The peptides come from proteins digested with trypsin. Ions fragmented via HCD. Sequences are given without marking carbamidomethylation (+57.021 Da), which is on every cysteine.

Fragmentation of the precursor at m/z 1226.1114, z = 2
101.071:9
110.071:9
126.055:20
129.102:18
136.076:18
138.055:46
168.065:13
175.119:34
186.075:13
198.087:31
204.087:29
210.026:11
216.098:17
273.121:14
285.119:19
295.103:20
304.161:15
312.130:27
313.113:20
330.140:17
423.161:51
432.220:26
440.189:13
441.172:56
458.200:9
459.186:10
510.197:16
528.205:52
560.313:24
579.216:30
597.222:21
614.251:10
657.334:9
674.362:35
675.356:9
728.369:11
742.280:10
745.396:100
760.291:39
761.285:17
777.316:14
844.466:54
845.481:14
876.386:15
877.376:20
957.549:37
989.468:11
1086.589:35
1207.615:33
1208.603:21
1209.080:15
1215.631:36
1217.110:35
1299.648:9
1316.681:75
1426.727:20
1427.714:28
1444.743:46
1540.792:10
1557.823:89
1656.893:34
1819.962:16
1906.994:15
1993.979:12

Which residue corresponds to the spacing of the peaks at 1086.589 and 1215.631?
Subtraction gives 129.042, which matches the residue mass of glutamate (E) (129.043).

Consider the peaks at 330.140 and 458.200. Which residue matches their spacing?
The step is 128.060; glutamine (Q) has residue mass 128.059 and matches it.

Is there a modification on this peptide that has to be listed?
Yes. Present: deamidation on Q21.

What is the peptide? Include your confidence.
QGGSQSSYVLQTEELVANKQQ[+0.9840]R
Posterior probability: 90%
Also possible: QGGSQSSYVLQTEELVANKQ[+0.9840]QR 5%
The doubt is over which residue is modified.

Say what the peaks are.
  101.071 a1
  136.076 immonium Y
  175.119 y1
  198.087 int SQ-H2O
  216.098 int SQ
  273.121 int GSQ
  304.161 y2
  312.130 b4-H2O
  313.113 b4-NH3
  330.140 b4
  432.220 y3
  440.189 b5-H2O
  441.172 b5-NH3
  458.200 b5
  528.205 b6-NH3
  560.313 y4
  614.251 b7-H2O
  657.334 y5-NH3
  674.362 y5
  728.369 y6-NH3
  745.396 y6
  777.316 b8-H2O
  844.466 y7
  876.386 b9-H2O
  877.376 b9-NH3
  957.549 y8
  989.468 b10-H2O
  1086.589 y9
  1215.631 y10
  1217.110 p-H2O^2
  1299.648 y11-NH3
  1316.681 y11
  1426.727 y12-H2O
  1427.714 y12-NH3
  1444.743 y12
  1540.792 y13-NH3
  1557.823 y13
  1656.893 y14
  1819.962 y15
  1906.994 y16

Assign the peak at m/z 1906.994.
Peak m/z 1906.994 -> y16: the last 16 residues (SYVLQTEELVANKQQR), charge 1+.